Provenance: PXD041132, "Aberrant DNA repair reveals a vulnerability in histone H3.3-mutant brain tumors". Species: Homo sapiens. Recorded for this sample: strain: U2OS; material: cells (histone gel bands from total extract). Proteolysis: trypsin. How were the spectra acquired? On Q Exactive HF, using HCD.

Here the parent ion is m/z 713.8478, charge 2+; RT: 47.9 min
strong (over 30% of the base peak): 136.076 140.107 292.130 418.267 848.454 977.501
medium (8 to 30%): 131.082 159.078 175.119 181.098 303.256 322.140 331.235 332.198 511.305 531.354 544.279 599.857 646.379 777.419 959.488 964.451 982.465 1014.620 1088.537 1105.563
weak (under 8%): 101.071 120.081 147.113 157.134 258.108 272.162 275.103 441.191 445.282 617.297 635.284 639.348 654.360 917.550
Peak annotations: [(147.113, "y(1) +K"), (331.235, "y(2) +K[Propionyl]"), (418.267, "y(3) +S"), (531.354, "y(4) +I"), (646.379, "y(5) +D"), (777.419, "y(6) +M"), (848.454, "y(7) +A"), (977.501, "y(8) +E"), (1105.563, "y(9) +Q"), (159.078, "b(2) +SA"), (322.140, "b(3) +Y"), (959.488, "y(8)-H2O"), (1088.537, "y(9)-NH3"), (544.279, "y(9)-H2O²⁺"), (131.082, "a(2)"), (258.108, "int. QE"), (272.162, "int. SK[Propionyl]"), (292.130, "int. YQ"), (101.071, "immonium Q"), (136.076, "immonium Y")]
Plausible peptides:
1. SAYQEAMDISK[Propionyl]K, probability 0.90
Chemical formula: C61H99N15O22S | Error: +0.0 ppm | Matched intensity: 63% | Precursor neutral mass: 1425.681 Da | Residues the ladder does not order: S1-A2